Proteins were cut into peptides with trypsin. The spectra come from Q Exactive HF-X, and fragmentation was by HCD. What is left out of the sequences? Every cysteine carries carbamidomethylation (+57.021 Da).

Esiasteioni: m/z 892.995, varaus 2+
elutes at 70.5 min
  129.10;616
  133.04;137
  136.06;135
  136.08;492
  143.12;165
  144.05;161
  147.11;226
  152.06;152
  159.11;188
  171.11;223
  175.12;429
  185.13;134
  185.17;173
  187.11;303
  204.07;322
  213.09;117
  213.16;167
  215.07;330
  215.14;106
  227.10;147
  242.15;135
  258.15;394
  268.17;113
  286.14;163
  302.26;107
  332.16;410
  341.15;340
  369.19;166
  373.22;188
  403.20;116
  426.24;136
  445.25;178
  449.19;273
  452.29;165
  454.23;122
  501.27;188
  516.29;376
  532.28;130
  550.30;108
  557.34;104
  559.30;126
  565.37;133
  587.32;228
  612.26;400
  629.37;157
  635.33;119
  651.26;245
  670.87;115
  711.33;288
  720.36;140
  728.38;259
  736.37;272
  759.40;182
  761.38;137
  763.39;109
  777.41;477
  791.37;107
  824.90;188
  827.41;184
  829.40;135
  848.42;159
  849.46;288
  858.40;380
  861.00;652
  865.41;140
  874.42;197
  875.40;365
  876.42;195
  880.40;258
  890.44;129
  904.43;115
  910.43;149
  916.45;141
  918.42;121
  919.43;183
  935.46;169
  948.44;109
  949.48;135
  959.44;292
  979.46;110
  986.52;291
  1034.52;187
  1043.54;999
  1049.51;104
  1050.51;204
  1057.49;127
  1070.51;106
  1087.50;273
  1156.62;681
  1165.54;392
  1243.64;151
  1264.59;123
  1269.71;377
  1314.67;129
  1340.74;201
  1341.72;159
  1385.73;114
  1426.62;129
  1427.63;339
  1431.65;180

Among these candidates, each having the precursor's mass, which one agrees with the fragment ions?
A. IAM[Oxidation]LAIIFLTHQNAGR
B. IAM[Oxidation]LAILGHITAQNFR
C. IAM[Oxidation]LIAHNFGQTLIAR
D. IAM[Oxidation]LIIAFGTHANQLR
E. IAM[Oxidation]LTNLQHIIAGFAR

B fits best. How many b and y ions does each candidate match? 11 for A, 15 for B, 8 for C, 7 for D and 6 for E.

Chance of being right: 0.99
Peak annotations: 175.12: y1+, 185.13: b2+, 268.17: b3-CH4SO+, 332.16: b3+, 403.20: int AM[Oxidation]LA, 445.25: b4+, 452.29: b5-CH4SO+, 516.29: b5+, 565.37: b6-CH4SO+, 629.37: b6+, 635.33: y5+, 670.87: y12++, 736.37: y6+, 849.46: y7+, 861.00: precursor-CH4SO++, 986.52: y8+, 1043.54: y9+, 1156.62: y10+, 1269.71: y11+, 1340.74: y12+